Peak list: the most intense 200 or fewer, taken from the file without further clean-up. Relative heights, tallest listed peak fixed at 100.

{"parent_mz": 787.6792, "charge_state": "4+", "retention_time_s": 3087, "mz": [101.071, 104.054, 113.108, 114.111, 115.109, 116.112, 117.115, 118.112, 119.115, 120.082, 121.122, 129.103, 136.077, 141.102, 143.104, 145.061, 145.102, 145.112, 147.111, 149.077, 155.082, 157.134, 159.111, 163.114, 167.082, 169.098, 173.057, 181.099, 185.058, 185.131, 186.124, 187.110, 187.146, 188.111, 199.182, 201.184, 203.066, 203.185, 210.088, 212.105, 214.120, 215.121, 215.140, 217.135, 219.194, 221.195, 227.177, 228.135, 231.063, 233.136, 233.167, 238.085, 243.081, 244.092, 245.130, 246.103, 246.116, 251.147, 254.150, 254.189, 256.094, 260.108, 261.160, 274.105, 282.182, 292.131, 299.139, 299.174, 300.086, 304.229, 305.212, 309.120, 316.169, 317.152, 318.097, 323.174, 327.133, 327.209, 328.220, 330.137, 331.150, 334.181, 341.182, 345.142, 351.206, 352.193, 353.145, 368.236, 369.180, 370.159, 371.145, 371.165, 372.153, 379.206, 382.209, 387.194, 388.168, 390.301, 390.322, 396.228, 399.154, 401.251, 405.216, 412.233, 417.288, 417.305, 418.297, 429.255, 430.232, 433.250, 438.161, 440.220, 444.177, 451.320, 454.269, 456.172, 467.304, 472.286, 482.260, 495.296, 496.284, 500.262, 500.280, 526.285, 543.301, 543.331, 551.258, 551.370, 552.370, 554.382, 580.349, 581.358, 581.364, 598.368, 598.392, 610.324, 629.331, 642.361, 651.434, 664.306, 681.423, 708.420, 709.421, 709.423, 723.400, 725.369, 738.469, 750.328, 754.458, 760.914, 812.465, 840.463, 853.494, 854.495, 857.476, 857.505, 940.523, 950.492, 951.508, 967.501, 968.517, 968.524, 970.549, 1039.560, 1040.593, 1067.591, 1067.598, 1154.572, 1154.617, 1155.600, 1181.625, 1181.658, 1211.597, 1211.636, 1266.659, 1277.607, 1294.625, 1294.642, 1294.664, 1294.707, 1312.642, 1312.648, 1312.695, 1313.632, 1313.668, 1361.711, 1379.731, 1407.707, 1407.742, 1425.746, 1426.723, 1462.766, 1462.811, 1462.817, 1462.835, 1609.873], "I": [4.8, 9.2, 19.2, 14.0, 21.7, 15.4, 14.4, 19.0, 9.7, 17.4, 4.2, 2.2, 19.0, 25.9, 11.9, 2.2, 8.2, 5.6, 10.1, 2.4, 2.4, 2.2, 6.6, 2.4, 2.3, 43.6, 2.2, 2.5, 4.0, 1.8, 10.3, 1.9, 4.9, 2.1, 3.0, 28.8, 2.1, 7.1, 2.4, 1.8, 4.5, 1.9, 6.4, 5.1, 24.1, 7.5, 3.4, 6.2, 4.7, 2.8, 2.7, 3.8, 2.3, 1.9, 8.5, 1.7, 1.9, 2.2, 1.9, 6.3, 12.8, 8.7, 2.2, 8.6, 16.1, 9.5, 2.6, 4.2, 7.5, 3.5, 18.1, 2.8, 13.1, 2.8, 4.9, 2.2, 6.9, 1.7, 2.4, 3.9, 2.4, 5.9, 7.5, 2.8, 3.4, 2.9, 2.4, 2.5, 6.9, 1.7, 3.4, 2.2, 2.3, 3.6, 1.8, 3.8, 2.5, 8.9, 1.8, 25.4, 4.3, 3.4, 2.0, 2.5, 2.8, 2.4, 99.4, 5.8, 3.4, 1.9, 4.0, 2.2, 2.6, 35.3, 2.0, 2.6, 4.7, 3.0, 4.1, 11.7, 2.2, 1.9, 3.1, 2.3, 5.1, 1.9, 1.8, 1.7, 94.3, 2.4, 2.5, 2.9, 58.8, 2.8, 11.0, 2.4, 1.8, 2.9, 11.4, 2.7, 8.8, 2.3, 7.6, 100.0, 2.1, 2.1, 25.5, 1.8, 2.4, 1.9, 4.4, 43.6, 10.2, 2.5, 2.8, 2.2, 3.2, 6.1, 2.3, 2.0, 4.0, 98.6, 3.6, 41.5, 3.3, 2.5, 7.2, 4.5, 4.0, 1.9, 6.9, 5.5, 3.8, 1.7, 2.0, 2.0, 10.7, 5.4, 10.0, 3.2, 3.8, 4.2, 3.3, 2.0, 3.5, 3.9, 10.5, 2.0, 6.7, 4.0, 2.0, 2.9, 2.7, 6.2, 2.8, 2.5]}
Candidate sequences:
* (+304.21)-LYQMQAN(+0.98)GTLLFPAINVN(+0.98)DSVTK(+304.21): high
Precursor error: +3.0 ppm
Matched intensity: 66%
Cleavages seen: 21 of 22
Protein match: Adenosylhomocysteinase (Ahy_B03g061767, A0A444ZRU7)
Protein's organism: Arachis hypogaea
Identified fragments: 101.071 Q immonium | 104.054 M immonium | 113.108 reporter ion | 114.111 reporter ion | 115.109 reporter ion | 116.112 reporter ion | 117.115 reporter ion | 118.112 reporter ion | 119.115 reporter ion | 121.122 reporter ion | 136.077 Y immonium | 141.102 PA-CO internal | 145.061 N(+0.98)G-CO internal | 159.111 SV-CO internal | 169.098 PA internal | 173.057 N(+0.98)G internal | 185.058 DS-H2O internal | 186.124 NV-CO internal | 187.110 SV internal | 187.146 TL-CO internal | 199.182 LL-CO internal | 203.066 DS internal | 214.120 NV internal | 215.140 TL internal | 217.135 FP-CO internal | 227.177 LL internal | 228.135 IN internal | 231.063 N(+0.98)D internal | 233.167 LF-CO internal | 244.092 AN(+0.98)G internal | 245.130 FP internal | 256.094 N(+0.98)GT-H2O internal | 260.108 QM internal | 261.160 LF internal | 274.105 N(+0.98)GT internal | 282.182 PAI internal | 292.131 YQ internal | 299.174 AIN internal | 305.212 tag ion | 316.169 FPA internal | 345.142 AN(+0.98)GT internal | 372.153 QAN(+0.98)G internal | 388.168 QMQ internal | 390.301 a1 | 396.228 PAIN internal | 418.297 b1 | 444.177 NVN(+0.98)D internal | 451.320 y1 | 495.296 PAINV internal | 552.370 y2 | 581.364 b2 | 610.324 PAINVN(+0.98) internal | 651.434 y3 | 681.423 a3 | 709.421 b3 | 723.400 y11-NH3++ | 738.469 y4 | 812.465 a4 | 840.463 b4 | 853.494 y5 | 854.495 y5 isotope | 940.523 a5 | 950.492 b5-H2O | 951.508 b5-NH3 | 968.517 b5 | 968.524 y6 | 1039.560 b6 | 1067.598 y7 | 1154.572 b7 | 1154.617 y19++ | 1181.625 y8 | 1211.597 b8 | 1211.636 y20-NH3++ | 1294.642 b9-H2O | 1294.707 y9 | 1312.648 b9 | 1407.742 b10-H2O | 1425.746 b10 | 1462.817 y11 | 1609.873 y12

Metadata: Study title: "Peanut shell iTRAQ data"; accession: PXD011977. The biological material was derived from Arachis hypogaea. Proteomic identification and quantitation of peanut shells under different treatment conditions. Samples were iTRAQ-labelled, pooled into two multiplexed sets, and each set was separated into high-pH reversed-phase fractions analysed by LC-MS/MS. The sample: run type: fraction series; material: shell; extract: high-pH reversed-phase peptide fraction; itraq channels: mixed treatment conditions. Proteins were subjected to digestion with trypsin. Instrument | TripleTOF 5600.